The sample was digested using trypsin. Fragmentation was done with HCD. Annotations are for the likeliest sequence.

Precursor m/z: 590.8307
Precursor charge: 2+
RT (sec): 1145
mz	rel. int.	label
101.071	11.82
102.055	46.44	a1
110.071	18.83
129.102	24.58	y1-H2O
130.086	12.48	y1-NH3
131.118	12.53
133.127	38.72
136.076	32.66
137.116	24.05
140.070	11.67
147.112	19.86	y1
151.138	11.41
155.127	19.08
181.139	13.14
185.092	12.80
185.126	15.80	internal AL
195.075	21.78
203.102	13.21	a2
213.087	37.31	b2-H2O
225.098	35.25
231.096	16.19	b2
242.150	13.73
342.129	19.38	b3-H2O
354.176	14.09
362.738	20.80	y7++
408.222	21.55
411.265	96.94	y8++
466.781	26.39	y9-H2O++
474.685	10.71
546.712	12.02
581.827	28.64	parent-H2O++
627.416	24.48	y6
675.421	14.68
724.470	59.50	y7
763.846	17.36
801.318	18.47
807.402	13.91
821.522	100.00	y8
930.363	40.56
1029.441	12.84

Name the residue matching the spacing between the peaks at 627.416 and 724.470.
Observed difference: 97.054. Matching residue: proline (P). Residue mass: 97.053.

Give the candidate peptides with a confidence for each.
ETEPPPKAALK (very strong)

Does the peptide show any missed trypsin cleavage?
No cut occurred after K7, so the count is 1.

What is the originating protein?
DNA ligase 1 (LIG1, P18858), residues 30 to 40.

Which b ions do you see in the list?
b2.

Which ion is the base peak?
m/z 821.522 is identified as y8, representing the last 8 residues (PPPKAALK), charge 1+.